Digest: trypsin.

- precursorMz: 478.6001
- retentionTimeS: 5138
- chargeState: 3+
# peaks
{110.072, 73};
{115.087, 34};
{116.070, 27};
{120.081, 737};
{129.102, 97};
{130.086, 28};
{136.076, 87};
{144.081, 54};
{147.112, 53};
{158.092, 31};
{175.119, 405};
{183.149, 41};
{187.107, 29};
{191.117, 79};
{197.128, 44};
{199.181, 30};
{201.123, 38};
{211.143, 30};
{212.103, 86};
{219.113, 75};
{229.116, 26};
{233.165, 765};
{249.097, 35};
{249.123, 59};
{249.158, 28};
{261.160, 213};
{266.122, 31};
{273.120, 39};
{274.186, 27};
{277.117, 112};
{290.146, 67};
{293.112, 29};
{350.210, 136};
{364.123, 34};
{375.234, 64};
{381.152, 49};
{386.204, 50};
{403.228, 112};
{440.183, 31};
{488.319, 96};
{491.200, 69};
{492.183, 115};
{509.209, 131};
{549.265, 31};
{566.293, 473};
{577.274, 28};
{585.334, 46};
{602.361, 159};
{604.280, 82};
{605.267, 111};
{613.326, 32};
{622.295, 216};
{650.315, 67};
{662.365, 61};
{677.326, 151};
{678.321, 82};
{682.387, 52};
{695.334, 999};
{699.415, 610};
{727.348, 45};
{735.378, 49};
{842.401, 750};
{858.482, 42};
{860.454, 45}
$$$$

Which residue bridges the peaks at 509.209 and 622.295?
Taking the difference yields 113.086, in agreement with leucine or isoleucine (L/I), residue mass 113.084.

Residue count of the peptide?
12 residues in total.

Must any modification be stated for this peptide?
None.

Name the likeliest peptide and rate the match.
QHDQLLPNLTVR, confident

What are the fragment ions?
mz,ion
175.12,y1
274.19,y2
375.23,y3
488.32,y4
602.36,y5
699.42,y6
350.21,y6(2+)
266.12,b2
381.15,b3
509.21,b4
622.30,b5
735.38,b6
158.09,y1-NH3
585.33,y5-NH3
682.39,y6-NH3
249.10,b2-NH3
364.12,b3-NH3
491.20,b4-H2O
492.18,b4-NH3
604.28,b5-H2O
605.27,b5-NH3
110.07,imm. H

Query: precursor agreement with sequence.
The m/z calculates to 478.6002, so the error is -0.1 ppm.

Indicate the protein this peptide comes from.
ATP-binding cassette sub-family G member 8 (Abcg8, Q9DBM0), residues 154 to 165.